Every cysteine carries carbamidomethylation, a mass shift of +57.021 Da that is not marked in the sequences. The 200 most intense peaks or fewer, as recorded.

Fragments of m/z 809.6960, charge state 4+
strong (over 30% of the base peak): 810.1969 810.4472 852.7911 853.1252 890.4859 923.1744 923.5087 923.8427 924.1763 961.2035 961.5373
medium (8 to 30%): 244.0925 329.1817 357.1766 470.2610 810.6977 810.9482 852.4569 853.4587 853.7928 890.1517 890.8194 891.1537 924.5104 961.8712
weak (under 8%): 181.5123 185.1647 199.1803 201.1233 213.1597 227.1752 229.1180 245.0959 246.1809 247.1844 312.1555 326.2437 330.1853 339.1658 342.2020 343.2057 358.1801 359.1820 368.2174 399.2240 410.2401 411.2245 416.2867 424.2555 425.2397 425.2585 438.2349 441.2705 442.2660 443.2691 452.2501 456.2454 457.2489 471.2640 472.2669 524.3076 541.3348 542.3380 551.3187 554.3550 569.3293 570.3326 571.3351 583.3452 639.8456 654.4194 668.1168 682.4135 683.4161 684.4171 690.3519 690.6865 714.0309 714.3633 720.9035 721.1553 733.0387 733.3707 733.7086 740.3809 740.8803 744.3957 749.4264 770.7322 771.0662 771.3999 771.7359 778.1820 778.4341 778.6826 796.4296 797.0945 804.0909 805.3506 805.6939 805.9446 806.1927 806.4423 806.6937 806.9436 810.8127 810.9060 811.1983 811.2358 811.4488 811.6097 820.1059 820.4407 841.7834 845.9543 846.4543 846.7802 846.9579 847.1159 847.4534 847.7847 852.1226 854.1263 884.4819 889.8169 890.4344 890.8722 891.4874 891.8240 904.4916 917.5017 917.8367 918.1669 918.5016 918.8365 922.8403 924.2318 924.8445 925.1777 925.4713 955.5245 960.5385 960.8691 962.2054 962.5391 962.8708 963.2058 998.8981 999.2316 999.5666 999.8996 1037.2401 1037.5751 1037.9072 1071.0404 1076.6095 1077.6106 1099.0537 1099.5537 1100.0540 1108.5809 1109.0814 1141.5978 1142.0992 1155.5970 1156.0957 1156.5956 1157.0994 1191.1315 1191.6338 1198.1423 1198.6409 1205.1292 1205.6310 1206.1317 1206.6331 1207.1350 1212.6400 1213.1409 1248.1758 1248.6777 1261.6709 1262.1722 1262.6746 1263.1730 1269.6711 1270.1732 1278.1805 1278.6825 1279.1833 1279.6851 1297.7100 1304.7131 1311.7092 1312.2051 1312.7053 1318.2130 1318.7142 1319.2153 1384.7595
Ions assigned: 246.18 = y2 +VK | 416.29 = y4 +GI | 1076.61 = y10 | 852.12 = y24 3+ | 889.82 = y25 3+ +I | 922.84 = y26 3+ +V | 960.54 = y27 3+ +I | 244.09 = b3 +GAD | 357.18 = b4 +L | 470.26 = b5 +I | 569.33 = b6 +V | 682.41 = b7 +I | 1318.21 = b25 2+ | 339.17 = b4-H2O | 452.25 = b5-H2O | 551.32 = b6-H2O | 329.18 = a4 | 442.27 = a5 | 541.33 = a6 | 654.42 = a7 | 245.10 = b3 13C | 247.18 = y2 13C | 330.19 = a4 13C | 358.18 = b4 13C | 359.18 = b4 13C2 | 443.27 = a5 13C | 471.26 = b5 13C | 472.27 = b5 13C2 | 542.34 = a6 13C | 570.33 = b6 13C | 571.34 = b6 13C2 | 683.42 = b7 13C | 684.42 = b7 13C2 | 1077.61 = y10 13C | 1318.71 = b25 2+ 13C | 1319.22 = b25 2+ 13C2
Match: GADLIVIPAGVPRKPGMTRDDLFNTNAGIVK
Confidence in the match: 0.60
Precursor neutral mass: 3234.755 Da

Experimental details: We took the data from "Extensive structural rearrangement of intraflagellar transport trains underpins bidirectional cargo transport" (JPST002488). Sample origin: Chlamydomonas reinhardtii. Sample conditions: strain: CC-4422 (dhc1b-3, mt+); genotype: dhc1b-3 temperature-sensitive dynein-2 heavy chain mutant; material: cilia; treatment: 34 °C for 10 hours, in situ DSSO cross-linking; medium: Tris-acetate-phosphate (TAP); extract: DSSO cross-linked peptides, size exclusion chromatography fraction; fraction: SEC A4. Proteolysis was carried out with trypsin. The experiment used Orbitrap Eclipse as its mass spectrometer.